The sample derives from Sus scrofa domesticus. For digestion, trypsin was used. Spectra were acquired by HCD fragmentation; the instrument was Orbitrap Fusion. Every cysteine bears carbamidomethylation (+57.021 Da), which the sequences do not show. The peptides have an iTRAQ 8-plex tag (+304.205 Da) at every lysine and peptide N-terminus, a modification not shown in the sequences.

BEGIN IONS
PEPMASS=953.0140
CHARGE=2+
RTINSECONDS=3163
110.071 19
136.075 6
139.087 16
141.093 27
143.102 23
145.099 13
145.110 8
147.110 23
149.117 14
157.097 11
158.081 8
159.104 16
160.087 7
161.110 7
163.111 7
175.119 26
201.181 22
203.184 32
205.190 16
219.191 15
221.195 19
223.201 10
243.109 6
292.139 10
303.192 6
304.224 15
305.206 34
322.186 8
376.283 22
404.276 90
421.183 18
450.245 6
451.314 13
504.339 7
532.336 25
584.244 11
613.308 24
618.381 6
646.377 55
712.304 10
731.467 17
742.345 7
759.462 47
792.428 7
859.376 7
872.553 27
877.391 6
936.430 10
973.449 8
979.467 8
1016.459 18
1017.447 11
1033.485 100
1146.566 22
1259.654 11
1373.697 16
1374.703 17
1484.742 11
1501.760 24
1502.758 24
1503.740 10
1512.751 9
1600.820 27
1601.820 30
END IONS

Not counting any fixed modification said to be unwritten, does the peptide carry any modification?
No, nothing to report.

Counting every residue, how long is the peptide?
Number of residues: 13.

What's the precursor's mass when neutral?
A neutral mass of 1904.013 Da follows from (m/z − 1.00728) × 2.

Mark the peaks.
110.071 is Imm-H, 136.075 is Imm-Y, 175.119 is y(1), 243.109 is int(QN), 292.139 is int(PGH), 322.186 is y(2), 376.283 is a(1), 404.276 is b(1), 421.183 is int(PGHE), 450.245 is y(3), 504.339 is a(2), 532.336 is b(2), 584.244 is int(PGHEY), 613.308 is y(4), 618.381 is a(3), 646.377 is b(3), 712.304 is int(PGHEYQ), 731.467 is a(4), 742.345 is y(5), 759.462 is b(4), 792.428 is b(11)²⁺, 872.553 is b(5), 936.430 is y(7), 1016.459 is y(8)-NH3, 1033.485 is y(8), 1146.566 is y(9), 1259.654 is y(10), 1373.697 is y(11), 1374.703 is y(11) 13C, 1484.742 is y(12)-NH3, 1501.760 is y(12), 1502.758 is y(12) 13C

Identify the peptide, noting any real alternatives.
VQNLLPGHEYQFR (confidence 99%)

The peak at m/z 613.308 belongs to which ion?
The annotation at m/z 613.308 is y(4), which stands for the last 4 residues (YQFR), charge 1+.

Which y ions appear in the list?
y1, y2, y3, y4, y5, y7, y8, y9, y10, y11 and y12.